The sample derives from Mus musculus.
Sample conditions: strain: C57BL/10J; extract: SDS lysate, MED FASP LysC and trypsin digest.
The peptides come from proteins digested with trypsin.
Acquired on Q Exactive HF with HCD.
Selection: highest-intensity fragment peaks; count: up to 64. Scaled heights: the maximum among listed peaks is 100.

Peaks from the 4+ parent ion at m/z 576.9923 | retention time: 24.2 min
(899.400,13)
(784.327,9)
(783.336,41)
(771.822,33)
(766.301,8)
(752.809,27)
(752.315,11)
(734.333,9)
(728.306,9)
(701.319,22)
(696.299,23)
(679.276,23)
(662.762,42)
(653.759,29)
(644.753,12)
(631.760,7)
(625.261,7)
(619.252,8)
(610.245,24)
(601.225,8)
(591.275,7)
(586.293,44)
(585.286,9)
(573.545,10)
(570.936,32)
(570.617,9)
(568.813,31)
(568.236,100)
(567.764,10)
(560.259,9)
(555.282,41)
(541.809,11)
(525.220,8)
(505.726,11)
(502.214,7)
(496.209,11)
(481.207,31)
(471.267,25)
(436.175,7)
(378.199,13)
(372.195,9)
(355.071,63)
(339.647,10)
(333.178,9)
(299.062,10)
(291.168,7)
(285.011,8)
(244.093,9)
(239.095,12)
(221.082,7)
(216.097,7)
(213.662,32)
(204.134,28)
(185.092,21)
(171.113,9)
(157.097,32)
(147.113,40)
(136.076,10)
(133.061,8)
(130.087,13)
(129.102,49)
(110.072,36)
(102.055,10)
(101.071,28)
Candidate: SPTSDHVN[Deamidated]GHCTSPTSQSCSSGK (strong)
Modifications: deamidation on N8; Chemical formula: C89H141N29O39S2; Theoretical neutral mass: 2303.9383 Da; Mass error: +0.8 ppm; Intensity explained: 51%; Cleavages seen: 12 of 22; Organism: Mus musculus; Precursor neutral mass: 2303.940 Da; Residues whose order the peaks leave open: S1-P2, T3-H6, V7-T12, P14-T15
Peak assignments: 568.236: y6, 129.102: y1-H2O, 662.762: b13++, 783.336: y8, 147.113: y1, 110.072: H immonium, 157.097: a2, 481.207: y5, 653.759: b13-H2O++, 101.071: Q immonium, 204.134: y2, 752.809: b15-H2O++, 610.245: b12-H2O++, 696.299: y7, 679.276: y7-NH3, 185.092: b2, 378.199: y4, 130.087: y1-NH3, 339.647: y7-H2O++, 766.301: y8-NH3, 619.252: b12++, 625.261: b6, 216.097: internal SQ, 291.168: y3